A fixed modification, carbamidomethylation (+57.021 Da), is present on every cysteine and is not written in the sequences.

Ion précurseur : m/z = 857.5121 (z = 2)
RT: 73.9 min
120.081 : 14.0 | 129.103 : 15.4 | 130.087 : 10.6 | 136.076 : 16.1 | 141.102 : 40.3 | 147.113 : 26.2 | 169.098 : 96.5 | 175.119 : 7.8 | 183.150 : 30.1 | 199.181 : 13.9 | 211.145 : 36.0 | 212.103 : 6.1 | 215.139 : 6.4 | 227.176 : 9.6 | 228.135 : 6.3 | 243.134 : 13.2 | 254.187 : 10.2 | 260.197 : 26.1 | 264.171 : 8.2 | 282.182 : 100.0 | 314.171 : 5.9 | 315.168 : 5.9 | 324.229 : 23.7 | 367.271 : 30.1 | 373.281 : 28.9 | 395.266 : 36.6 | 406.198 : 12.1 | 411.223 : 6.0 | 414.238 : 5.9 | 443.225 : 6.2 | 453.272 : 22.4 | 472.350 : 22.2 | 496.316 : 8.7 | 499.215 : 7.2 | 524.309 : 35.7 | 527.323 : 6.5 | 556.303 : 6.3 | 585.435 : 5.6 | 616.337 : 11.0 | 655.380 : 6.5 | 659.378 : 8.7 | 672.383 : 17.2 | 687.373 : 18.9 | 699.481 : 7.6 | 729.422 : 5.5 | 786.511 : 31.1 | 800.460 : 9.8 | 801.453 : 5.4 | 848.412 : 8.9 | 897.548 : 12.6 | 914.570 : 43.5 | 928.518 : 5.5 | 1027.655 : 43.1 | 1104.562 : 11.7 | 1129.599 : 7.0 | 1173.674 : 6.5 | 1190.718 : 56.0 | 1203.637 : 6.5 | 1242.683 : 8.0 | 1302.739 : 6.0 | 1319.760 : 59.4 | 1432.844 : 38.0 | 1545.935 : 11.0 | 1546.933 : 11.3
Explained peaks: 282.182 b3, 169.098 b2, 1319.760 y11, 1190.718 y10, 914.570 y8, 1027.655 y9, 141.102 a2, 1432.844 y12, 395.266 b4, 211.145 internal PI, 524.309 b5, 786.511 y7, 183.150 internal PI-CO, 367.271 a4, 373.281 y3, 147.113 y1, 260.197 y2, 324.229 internal PII, 453.272 internal PIIE, 472.350 y4, 687.373 b6, 136.076 imm(Y), 129.103 y1-H2O, 199.181 internal II-CO, 243.134 internal IE, 897.548 y8-NH3, 406.198 internal IEY, 1546.933 y13 13C, 616.337 internal PIIEY, 1545.935 y13, 130.087 y1-NH3, 254.187 a3, 800.460 b7, 227.176 internal II, 659.378 a6, 496.316 a5, 264.171 b3-H2O, 1242.683 b11, 699.481 y6, 1129.599 b10, 215.139 internal IE-CO, 228.135 internal NI, 443.225 internal LQSN, 1302.739 y11-NH3, 414.238 internal SNIV, 315.168 internal SNI, 585.435 y5, 928.518 b8, 729.422 internal PIIEYL, 801.453 b7 13C
Hits:
- APIIEYLQSNIVLLK (0.99)
Mods: none; Molecular formula: C81H136N18O22; Monoisotopic mass: 1713.0077 Da; Mass error: +1.2 ppm; Explained intensity: 90%; Cleavages seen: 13 of 14; Protein's organism: Photorhabdus laumondii; Measured neutral mass: 1713.010 Da

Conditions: Sample organism: Photorhabdus laumondii. Proteins were subjected to digestion with trypsin. The spectra were recorded on Q Exactive.